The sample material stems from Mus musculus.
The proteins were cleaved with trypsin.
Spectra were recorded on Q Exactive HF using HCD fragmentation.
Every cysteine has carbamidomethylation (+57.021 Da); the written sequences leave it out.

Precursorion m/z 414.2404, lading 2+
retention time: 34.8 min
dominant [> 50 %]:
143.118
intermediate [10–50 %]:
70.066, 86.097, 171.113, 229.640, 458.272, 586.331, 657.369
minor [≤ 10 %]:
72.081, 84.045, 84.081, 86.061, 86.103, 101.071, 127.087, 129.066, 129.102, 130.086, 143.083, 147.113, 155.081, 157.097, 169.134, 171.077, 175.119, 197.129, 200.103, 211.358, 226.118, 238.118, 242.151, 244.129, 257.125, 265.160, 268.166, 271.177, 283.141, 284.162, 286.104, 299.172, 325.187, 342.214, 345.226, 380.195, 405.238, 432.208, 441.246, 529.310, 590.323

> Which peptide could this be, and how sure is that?
GLAGAP[Oxidation]GLR
Confidence: 90%

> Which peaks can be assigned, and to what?
70.07 imm. P | 86.10 imm. L/I | 101.07 AG-CO internal | 129.07 AG internal | 143.08 P[Oxidation]G-CO internal | 143.12 a2 | 171.08 P[Oxidation]G internal | 171.11 b2 | 175.12 y1 | 200.10 AGA internal | 229.64 y4^2+ | 242.15 b3 | 265.16 y5^2+ | 271.18 y2-NH3 | 284.16 P[Oxidation]GL internal | 299.17 b4 | 345.23 y3 | 405.24 p-H2O^2+ | 441.25 y4-NH3 | 458.27 y4 | 529.31 y5 | 586.33 y6 | 657.37 y7

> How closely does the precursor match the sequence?
From the calculated m/z, 414.2403, an error of +0.2 ppm follows.

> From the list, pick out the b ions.
b2, b3 and b4.

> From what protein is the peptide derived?
Collagen alpha-1(II) chain (Col2a1, P28481), residues 621 to 629.